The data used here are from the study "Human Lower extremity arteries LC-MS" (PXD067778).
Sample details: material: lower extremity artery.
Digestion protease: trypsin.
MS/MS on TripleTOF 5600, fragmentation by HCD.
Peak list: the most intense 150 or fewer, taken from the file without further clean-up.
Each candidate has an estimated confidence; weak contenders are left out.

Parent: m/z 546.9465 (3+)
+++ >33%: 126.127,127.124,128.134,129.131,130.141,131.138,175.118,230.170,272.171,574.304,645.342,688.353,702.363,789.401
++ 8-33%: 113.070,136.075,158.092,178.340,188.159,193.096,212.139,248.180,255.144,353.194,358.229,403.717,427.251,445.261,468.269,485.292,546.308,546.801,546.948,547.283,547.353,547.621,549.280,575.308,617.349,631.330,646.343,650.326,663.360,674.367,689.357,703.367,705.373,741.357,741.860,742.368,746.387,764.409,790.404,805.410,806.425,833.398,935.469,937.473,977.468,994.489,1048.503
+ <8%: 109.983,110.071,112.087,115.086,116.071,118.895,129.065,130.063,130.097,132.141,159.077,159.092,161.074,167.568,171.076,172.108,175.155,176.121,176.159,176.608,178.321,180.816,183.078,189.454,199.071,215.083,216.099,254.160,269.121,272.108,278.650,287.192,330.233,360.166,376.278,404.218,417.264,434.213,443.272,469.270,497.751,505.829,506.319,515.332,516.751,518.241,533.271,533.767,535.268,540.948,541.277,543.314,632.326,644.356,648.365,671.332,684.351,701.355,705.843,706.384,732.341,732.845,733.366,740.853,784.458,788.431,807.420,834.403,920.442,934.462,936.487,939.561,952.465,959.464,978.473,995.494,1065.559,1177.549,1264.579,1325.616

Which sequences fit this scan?
[+229.1629]-GASQ[+0.9840]AGMTGYGRPR (prob. 0.99)

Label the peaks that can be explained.
175.12: y1
272.17: y2
485.29: y4
648.37: y5
705.37: y6
353.19: y6 2+
806.43: y7
403.72: y7 2+
937.47: y8
994.49: y9
497.75: y9 2+
533.27: y10 2+
287.19: b1
358.23: b2
445.26: b3
574.30: b4
645.34: b5
702.36: b6
833.40: b7
934.46: b8
158.09: y1-NH3
254.16: y2-H2O
255.14: y2-NH3
468.27: y4-NH3
631.33: y5-NH3
688.35: y6-NH3
788.43: y7-H2O
789.40: y7-NH3
920.44: y8-NH3
977.47: y9-NH3
1048.50: y10-NH3
1177.55: y11-NH3
1264.58: y12-NH3
427.25: b3-H2O
684.35: b6-H2O
330.23: a2
417.26: a3
546.31: a4
617.35: a5
674.37: a6
805.41: a7
540.95: p-H2O 3+
541.28: p-NH3 3+
546.95: p 3+
129.07: int. AG
159.08: int. AS
434.21: int. GYGR
112.09: immonium R-NH3
136.08: immonium Y
230.17: whole tag
126.13: reporter ion
127.12: reporter ion
128.13: reporter ion
129.13: reporter ion
130.14: reporter ion
131.14: reporter ion
132.14: reporter ion isotope
176.12: y1 isotope
404.22: y7 2+ isotope
469.27: y4-NH3 isotope
547.28: p 3+ isotope
547.62: p 3+ 2nd isotope
575.31: b4 isotope
646.34: b5 isotope
689.36: y6-NH3 isotope
703.37: b6 isotope
790.40: y7-NH3 isotope
834.40: b7 isotope
978.47: y9-NH3 isotope
995.49: y9 isotope